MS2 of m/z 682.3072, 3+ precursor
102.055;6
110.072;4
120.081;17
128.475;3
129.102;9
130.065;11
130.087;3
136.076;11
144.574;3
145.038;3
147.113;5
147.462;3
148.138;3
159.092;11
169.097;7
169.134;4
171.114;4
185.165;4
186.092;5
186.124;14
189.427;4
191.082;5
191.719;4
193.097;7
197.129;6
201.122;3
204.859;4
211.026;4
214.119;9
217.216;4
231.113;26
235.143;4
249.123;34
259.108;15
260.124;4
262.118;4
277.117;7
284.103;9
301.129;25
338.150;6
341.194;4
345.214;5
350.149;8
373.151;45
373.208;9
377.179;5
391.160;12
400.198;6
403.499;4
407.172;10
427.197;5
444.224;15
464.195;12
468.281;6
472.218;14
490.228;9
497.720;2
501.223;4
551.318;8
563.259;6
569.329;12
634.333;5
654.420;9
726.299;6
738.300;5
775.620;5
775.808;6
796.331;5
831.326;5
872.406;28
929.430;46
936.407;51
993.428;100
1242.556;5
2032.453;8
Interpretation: EFNVYWNVPTFM[+15.9949]C[+57.0215]H[+57.0215]K 0.70
Assignments:
102.055: a1
110.072: H immonium
120.081: F immonium
129.102: y1-H2O
130.087: y1-NH3
136.076: Y immonium
147.113: y1
159.092: W immonium
169.134: internal VP-CO
186.124: internal NV-CO
197.129: internal VP
214.119: internal NV
249.123: a2
259.108: b2-H2O
262.118: internal FN
277.117: b2
301.129: internal WN
341.194: y2
350.149: internal YW
373.151: b3-H2O
377.179: internal NVY
391.160: b3
400.198: internal WNV
464.195: internal YWN
472.218: b4-H2O
490.228: b4
501.223: y3
563.259: internal NVYW
929.430: y7-CH4SO
993.428: y7

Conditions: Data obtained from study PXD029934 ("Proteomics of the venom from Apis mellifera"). Material from Apis mellifera was analysed. Sample conditions: material: crude venom. For digestion, trypsin was used. The instrument in this experiment was Q Exactive HF-X.